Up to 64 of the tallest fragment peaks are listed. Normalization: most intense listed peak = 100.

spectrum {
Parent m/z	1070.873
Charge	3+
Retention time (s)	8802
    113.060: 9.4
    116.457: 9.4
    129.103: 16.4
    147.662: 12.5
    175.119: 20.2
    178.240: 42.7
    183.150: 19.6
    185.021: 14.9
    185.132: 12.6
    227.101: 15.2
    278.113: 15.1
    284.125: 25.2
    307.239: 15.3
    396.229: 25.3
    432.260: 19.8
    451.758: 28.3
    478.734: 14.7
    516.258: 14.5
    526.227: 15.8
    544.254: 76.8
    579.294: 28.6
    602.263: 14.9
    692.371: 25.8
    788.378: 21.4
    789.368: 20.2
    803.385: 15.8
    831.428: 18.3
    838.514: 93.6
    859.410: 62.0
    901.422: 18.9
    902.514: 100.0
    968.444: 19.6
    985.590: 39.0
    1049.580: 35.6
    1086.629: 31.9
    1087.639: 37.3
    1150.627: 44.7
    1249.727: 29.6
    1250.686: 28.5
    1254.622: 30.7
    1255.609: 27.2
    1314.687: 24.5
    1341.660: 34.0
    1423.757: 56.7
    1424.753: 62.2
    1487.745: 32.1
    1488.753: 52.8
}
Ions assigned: 175.12 (y1), 227.10 (internal PE), 284.13 (internal PEG), 432.26 (y4), 451.76 (y8++), 478.73 (b9++), 516.26 (a5), 544.25 (b5), 579.29 (y5), 692.37 (y6), 788.38 (b7), 838.51 (y8-CH4SO), 859.41 (b8), 902.51 (y8), 1049.58 (y9), 1086.63 (y10-CH4SO), 1087.64 (y10-CH4SO isotope), 1150.63 (y10), 1254.62 (b12), 1341.66 (b13), 1423.76 (y13-CH4SO), 1424.75 (y13-CH4SO isotope), 1487.75 (y13), 1488.75 (y13 isotope)
Putative peptide: ASFHTPFAPLGQSPEGVSSYTFPLIM[+15.9949]GSLR (confidence 0.90)
Formula: C147H220N36O43S | Bond coverage: 14 of 29 | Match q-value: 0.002 | Protein match: Delta(3),Delta(2)-enoyl-CoA isomerase (ech-4, Q09603) | Protein's organism: Caenorhabditis elegans | Neutral mass: 3209.597 Da

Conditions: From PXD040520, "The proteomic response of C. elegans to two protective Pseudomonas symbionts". The sample analysed here came from Caenorhabditis elegans. Conditions of this sample: material: whole body; genotype: wild type; treatment: Escherichia coli OP50 (control); time: 12 h post L4 (young adult); medium: peptone-free medium plates. enzyme=trypsin. MS/MS on Orbitrap Fusion Lumos, fragmentation by HCD.